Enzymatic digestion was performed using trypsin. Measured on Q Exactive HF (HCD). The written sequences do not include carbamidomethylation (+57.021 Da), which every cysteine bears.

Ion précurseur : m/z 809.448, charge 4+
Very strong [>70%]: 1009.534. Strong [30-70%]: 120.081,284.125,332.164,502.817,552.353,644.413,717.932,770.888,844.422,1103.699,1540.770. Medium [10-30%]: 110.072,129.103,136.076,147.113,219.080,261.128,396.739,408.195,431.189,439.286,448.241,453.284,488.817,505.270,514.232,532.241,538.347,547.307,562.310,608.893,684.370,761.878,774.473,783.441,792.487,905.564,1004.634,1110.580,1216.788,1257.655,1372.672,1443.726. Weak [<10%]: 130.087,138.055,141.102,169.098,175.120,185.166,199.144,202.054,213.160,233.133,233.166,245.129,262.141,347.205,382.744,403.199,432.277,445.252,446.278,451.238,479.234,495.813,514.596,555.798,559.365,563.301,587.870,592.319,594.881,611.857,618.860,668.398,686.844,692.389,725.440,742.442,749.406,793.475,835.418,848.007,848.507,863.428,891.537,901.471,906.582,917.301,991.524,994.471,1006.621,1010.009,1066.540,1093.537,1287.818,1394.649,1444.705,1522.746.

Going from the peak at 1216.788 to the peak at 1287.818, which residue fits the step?
It works out to 71.030, which fits alanine (A) (residue mass 71.037).

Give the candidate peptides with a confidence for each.
KILSHNVIVVIAM(ox)LFPADFTPEVHVSVDK
How sure: 99%

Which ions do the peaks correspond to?
1009.534 = y(9) | 770.888 = y(14)++ | 1540.770 = y(14) | 502.817 = b(9)++ | 552.353 = b(10)++ | 644.413 = b(12)++ | 844.422 = y(15)++ | 1103.699 = b(10) | 120.081 = imm F | 332.164 = internal IAM(ox) | 717.932 = b(13)++ | 284.125 = internal PAD | 1004.634 = b(9) | 608.893 = b(11)++ | 1110.580 = y(10) | 505.270 = y(9)++ | 453.284 = b(8)++ | 219.080 = internal AM(ox) | 684.370 = y(6) | 905.564 = b(8) | 448.241 = y(4) | 1257.655 = y(11) | 532.241 = internal PADFT | 129.103 = y(1)-H2O | 396.739 = b(7)++ | 1216.788 = b(11) | 408.195 = internal M(ox)LF | 261.128 = internal M(ox)L | 1372.672 = y(12) | 761.878 = y(14)-H2O++ | 774.473 = b(14)++ | 147.113 = y(1) | 1443.726 = y(13) | 783.441 = y(7) | 547.307 = y(5) | 110.072 = imm H | 213.160 = internal VI | 262.141 = y(2) | 233.133 = internal M(ox)L-CO | 185.166 = internal VI-CO | 169.098 = internal PA | 1287.818 = b(12) | 141.102 = internal PA-CO | 479.234 = internal AM(ox)LF | 835.418 = y(15)-H2O++ | 991.524 = y(9)-H2O | 848.507 = b(15)++ isotope | 1522.746 = y(14)-H2O | 1010.009 = y(18)++ | 1066.540 = y(19)++ | 130.087 = y(1)-NH3 | 686.844 = y(12)++ | 245.129 = internal FP | 445.252 = internal IAM(ox)L | 848.007 = b(15)++ | 555.798 = y(10)++ | 347.205 = b(6)++ | 199.144 = internal VV

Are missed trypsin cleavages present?
The peptide has 1, after K1.

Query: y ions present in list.
y1, y2, y4, y5, y6, y7, y9, y10, y11, y12, y13, y14, y15, y18 and y19.